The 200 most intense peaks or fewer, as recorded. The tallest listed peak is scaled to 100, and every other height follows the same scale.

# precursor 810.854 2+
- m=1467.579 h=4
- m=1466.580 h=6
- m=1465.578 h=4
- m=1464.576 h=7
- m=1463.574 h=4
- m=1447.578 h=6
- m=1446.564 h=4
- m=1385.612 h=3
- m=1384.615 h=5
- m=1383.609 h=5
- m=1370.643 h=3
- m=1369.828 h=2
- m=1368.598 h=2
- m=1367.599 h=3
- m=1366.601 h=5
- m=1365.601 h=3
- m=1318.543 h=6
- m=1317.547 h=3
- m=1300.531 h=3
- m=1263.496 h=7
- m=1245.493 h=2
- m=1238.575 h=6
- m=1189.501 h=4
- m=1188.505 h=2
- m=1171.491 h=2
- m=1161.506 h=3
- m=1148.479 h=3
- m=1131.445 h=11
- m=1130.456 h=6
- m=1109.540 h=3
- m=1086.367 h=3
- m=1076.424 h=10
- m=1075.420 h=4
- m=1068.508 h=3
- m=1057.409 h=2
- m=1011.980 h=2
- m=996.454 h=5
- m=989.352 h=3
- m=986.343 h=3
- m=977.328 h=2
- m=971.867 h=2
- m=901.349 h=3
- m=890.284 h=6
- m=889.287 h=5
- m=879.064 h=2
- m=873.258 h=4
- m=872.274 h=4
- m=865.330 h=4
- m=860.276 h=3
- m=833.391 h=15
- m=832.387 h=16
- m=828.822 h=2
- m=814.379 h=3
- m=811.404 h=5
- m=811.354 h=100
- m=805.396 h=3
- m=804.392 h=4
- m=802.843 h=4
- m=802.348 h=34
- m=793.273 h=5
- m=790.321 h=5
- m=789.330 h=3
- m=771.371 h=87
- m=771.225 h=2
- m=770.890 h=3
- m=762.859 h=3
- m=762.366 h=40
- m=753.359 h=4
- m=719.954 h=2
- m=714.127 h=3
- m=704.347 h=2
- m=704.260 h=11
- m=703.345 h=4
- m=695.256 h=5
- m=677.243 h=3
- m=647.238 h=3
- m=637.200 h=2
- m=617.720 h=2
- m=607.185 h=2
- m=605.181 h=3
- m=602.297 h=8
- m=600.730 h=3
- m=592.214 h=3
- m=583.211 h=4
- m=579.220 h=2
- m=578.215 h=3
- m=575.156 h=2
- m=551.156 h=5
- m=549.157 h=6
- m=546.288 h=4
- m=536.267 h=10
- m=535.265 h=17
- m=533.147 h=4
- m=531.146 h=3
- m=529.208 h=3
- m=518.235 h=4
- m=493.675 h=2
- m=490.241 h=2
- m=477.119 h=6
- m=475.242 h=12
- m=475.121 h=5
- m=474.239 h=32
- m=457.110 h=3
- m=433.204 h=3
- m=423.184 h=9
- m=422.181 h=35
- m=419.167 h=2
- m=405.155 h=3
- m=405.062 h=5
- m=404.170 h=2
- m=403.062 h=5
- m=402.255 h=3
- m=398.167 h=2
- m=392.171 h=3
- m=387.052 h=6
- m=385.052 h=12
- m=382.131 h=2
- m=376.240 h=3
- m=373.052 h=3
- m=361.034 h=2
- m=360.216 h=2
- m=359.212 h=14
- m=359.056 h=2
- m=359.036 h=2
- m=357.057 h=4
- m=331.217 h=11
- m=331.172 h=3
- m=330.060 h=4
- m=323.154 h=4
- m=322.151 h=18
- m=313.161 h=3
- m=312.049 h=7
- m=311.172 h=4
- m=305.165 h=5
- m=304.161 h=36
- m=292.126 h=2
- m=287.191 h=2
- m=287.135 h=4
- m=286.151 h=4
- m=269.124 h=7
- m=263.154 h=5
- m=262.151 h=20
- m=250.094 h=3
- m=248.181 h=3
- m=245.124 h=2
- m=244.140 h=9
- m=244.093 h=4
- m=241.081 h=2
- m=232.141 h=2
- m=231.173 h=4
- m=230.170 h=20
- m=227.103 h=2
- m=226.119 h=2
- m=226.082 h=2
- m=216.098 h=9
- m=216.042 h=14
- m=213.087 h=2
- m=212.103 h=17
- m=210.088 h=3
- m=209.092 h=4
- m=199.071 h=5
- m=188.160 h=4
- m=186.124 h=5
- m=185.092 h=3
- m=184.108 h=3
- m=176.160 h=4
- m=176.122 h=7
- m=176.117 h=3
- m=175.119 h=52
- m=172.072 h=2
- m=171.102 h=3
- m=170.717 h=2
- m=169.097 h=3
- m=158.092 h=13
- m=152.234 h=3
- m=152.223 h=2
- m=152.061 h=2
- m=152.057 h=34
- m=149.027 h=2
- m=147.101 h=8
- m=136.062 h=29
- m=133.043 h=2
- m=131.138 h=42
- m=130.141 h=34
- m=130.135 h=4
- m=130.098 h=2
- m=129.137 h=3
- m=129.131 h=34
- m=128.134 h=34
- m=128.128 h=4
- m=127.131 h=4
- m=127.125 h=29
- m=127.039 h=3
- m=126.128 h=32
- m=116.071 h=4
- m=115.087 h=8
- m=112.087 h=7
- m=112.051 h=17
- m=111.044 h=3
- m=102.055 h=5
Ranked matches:
* [TMT6plex]-EDQTEY[Phospho]LEER (0.99)
Bonds covered: 9 of 9 | Neutral mass: 1619.693 Da | Residues whose order the peaks leave open: none
Interpreted peaks: 175.119 (y1), 304.161 (y2), 433.204 (y3), 546.288 (y4), 359.212 (b1), 474.239 (b2), 602.297 (b3), 703.345 (b4), 832.387 (b5), 1075.420 (b6), 1188.505 (b7), 1317.547 (b8), 158.092 (y1-NH3), 286.151 (y2-H2O), 287.135 (y2-NH3), 814.379 (b5-H2O), 1057.409 (b6-H2O), 331.217 (a1), 804.392 (a5), 102.055 (Imm-E), 112.087 (Imm-R-NH3), 216.042 (Imm-Y(ph)), 230.170 (whole tag), 126.128 (reporter ion), 127.125 (reporter ion), 127.131 (reporter ion), 128.128 (reporter ion), 128.134 (reporter ion), 129.131 (reporter ion), 129.137 (reporter ion), 130.135 (reporter ion), 130.141 (reporter ion), 131.138 (reporter ion), 176.122 (y1 isotope), 231.173 (whole tag isotope), 305.165 (y2 isotope), 360.216 (b1 isotope), 475.242 (b2 isotope), 704.347 (b4 isotope), 805.396 (a5 isotope), 833.391 (b5 isotope)

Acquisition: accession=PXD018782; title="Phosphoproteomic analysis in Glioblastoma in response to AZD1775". This one is from Homo sapiens. Sample details: strain: patient-derived xenograft line GBM84; material: glioblastoma xenograft tumour tissue; health: glioblastoma; method: TMT6plex labelling. Cleavage enzyme: trypsin. Fragmentation was done with HCD.